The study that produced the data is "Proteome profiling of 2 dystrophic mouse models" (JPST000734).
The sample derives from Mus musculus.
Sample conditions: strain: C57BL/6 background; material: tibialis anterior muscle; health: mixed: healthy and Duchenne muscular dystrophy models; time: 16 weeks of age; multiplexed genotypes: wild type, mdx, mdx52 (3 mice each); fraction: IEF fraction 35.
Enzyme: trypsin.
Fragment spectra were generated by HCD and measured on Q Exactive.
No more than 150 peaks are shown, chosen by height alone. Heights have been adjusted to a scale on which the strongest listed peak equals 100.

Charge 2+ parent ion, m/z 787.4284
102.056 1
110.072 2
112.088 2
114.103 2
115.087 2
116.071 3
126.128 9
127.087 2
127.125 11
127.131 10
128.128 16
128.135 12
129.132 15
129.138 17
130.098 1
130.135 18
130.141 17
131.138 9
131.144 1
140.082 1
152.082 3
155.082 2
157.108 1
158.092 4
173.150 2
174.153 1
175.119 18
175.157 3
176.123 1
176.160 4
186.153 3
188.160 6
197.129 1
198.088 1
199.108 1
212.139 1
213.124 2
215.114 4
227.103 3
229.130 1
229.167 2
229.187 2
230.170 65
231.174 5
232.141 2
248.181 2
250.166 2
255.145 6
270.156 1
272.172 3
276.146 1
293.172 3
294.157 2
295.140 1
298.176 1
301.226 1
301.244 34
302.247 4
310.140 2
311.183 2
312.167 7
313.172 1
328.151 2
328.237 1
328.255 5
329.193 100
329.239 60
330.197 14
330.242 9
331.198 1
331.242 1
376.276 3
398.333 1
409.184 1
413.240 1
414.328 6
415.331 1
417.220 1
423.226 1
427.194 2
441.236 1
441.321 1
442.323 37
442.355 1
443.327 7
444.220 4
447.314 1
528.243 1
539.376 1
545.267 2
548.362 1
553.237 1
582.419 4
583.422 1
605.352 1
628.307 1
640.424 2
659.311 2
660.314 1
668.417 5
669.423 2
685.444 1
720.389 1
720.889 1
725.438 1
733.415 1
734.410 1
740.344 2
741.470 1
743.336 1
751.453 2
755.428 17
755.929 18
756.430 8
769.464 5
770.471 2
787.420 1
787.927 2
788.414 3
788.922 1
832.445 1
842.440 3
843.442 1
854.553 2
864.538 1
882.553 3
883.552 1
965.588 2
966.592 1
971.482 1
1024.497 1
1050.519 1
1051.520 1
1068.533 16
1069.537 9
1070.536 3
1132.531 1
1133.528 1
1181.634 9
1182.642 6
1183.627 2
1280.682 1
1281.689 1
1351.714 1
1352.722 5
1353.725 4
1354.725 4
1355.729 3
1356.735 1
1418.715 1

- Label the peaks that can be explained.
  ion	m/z
y1+	175.119
y2+	272.172
y3+	329.193
y4+	444.220
y5+	545.267
y10+	1132.531
b1+	329.239
b2+	442.323
b3+	539.376
b4+	668.417
b5+	769.464
b6+	882.553
y1-H2O+	157.108
y1-NH3+	158.092
y2-NH3+	255.145
y3-H2O+	311.183
y3-NH3+	312.167
y4-NH3+	427.194
y5-NH3+	528.243
y6-CH4SO+	628.307
y8-CH4SO+	842.440
y9-CH4SO+	971.482
y10-CH4SO+	1068.533
b5-H2O+	751.453
b6-H2O+	864.538
b7-CH4SO+	965.588
a1+	301.244
a2+	414.328
a4+	640.424
a5+	741.470
a6+	854.553
parent-CH4SO++	755.428
int(GP-CO)	127.087
int(GP)	155.082
int(PE-CO)	199.108
int(PE)	227.103
int(PET-H2O)	310.140
int(PET)	328.151
int(LPET)	441.236
E immonium	102.056
R-NH3 immonium	112.088
cleaved tag	230.170
tag reporter	126.128
tag reporter	127.125
tag reporter	127.131
tag reporter	128.128
tag reporter	128.135
tag reporter	129.132
tag reporter	129.138
tag reporter	130.135
tag reporter	130.141
tag reporter	131.138
tag reporter	131.144
y1+ isotope	176.123
cleaved tag isotope	231.174
a1+ isotope	302.247
y3-NH3+ isotope	313.172
y3+ isotope	330.197
b1+ isotope	330.242
y3+ 2nd isotope	331.198
b1+ 2nd isotope	331.242
a2+ isotope	415.331
b2+ isotope	443.327
b4+ isotope	669.423
parent-CH4SO++ isotope	755.929
parent-CH4SO++ 2nd isotope	756.430
b5+ isotope	770.471
y8-CH4SO+ isotope	843.442
b6+ isotope	883.552
b7-CH4SO+ isotope	966.592
y10-CH4SO+ isotope	1069.537
y10-CH4SO+ 2nd isotope	1070.536
y10+ isotope	1133.528

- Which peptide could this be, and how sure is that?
  [TMT6plex]-VLPETLM[Oxidation]TDGPR, 99%

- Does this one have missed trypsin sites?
  No missed cleavages.